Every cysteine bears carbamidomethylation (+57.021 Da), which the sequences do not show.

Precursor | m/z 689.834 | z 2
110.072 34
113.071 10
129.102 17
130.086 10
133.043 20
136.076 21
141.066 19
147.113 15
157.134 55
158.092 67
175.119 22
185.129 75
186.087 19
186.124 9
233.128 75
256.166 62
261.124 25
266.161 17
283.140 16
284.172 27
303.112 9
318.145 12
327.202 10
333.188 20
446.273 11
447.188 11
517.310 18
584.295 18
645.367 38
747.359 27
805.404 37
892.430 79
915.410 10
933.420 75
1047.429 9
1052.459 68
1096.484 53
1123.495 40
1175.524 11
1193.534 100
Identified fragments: 175.119 -> y1, 333.188 -> y3, 446.273 -> y4, 517.310 -> y5, 645.367 -> y7, 805.404 -> y8, 892.430 -> y9, 1052.459 -> y10, 1123.495 -> y11, 185.129 -> b2, 256.166 -> b3, 327.202 -> b4, 158.092 -> y1-NH3, 157.134 -> a2, 303.112 -> int AAC, 133.043 -> C(cam) immonium
Possible identities:
1) ALAACSCGAALSAR (confidence 99%)
Calculated monoisotopic mass: 1377.6493 Da
Matched intensity: 50%
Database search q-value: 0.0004
Observed mass: 1377.653 Da

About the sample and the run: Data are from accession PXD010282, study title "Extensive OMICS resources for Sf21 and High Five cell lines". The study's record names Spodoptera frugiperda and Trichoplusia ni. The proteins underwent trypsin digestion. The peak lists were processed by MaxQuant, which moves fragments of known charge to their 1+ m/z.